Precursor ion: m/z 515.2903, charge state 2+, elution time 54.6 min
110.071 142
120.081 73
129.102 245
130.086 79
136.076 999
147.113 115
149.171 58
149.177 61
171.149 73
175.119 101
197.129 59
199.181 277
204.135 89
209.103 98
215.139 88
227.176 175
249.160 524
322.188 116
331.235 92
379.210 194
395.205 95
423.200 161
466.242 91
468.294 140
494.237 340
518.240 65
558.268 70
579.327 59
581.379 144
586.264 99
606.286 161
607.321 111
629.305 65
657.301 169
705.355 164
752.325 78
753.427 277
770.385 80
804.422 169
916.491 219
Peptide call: IYGDLHALK
Certainty: 99%
Theoretical neutral mass: 1028.5655 Da
Share of listed intensity explained: 53%
Bond coverage: 7 of 8
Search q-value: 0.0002
Species: Fusobacterium nucleatum
Neutral mass: 1028.566 Da
Stretches of unproven order: G3-D4
Fragment assignments:
110.071,H immonium
129.102,y(1)-H2O
130.086,y(1)-NH3
136.076,Y immonium
147.113,y(1)
209.103,int HA
249.160,a(2)
322.188,int LHA
331.235,y(3)
423.200,int GDLH
468.294,y(4)
581.379,y(5)
753.427,y(7)
770.385,b(7)
916.491,y(8)

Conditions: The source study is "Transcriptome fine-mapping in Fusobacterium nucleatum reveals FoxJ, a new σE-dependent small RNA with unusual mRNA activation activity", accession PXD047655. organism=Fusobacterium nucleatum subsp. nucleatum ATCC 23726. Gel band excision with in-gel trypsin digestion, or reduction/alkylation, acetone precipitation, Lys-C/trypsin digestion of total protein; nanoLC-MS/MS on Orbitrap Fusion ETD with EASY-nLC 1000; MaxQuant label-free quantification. Experimental condition: strain: ATCC 23726; material: cells; genome: NZ_CP028109.1. Proteins were cut into peptides with trypsin. Instrument = Orbitrap Fusion; fragmentation = HCD.